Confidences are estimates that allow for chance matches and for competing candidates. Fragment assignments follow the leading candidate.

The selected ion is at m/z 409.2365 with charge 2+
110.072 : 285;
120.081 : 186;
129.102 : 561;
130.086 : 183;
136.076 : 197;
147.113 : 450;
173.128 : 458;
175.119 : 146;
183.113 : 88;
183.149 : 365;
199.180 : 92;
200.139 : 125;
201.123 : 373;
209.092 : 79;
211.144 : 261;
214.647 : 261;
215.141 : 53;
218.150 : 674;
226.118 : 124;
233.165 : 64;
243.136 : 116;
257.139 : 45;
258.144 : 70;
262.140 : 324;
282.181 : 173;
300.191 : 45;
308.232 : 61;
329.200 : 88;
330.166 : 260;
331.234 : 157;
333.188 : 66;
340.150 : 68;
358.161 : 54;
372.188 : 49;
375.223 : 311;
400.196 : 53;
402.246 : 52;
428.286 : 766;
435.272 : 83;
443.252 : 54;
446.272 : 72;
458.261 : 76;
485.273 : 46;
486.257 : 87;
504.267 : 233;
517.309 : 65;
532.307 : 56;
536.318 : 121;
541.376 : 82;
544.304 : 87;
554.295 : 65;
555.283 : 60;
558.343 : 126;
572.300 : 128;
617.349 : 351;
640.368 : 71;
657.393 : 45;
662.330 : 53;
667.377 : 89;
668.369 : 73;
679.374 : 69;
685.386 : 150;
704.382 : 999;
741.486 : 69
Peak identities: y1 at 147.113; y2 at 262.140; y3 at 375.223; y4 at 504.267; y5 at 617.349; y6 at 704.382; b2 at 201.123; b4 at 443.252; y1-H2O at 129.102; y1-NH3 at 130.086; y4-H2O at 486.257; b2-H2O at 183.113; a2 at 173.128; int. SLE at 330.166; int. ELD-H2O at 340.150; int. ELD at 358.161
Possible identities:
1) ISLELDK [very strong]
Elemental formula: C36H64N8O13 | Bonds covered: 6 of 6 | Protein match: Dehydrogenase/reductase SDR family member 7C (Dhrs7c, Q8CHS7) | Residues: 138-144 | Organism: Mus musculus
Likely also present: INKESLLPIAK (3+), giving y2 at 218.150; y3 at 331.234; y4 at 428.286; b4 at 485.273; b5 at 572.300; b6 at 685.386; y7 at 741.486

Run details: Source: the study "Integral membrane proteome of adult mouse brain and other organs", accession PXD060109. The analysed material came from Mus musculus. Proteolysis: trypsin.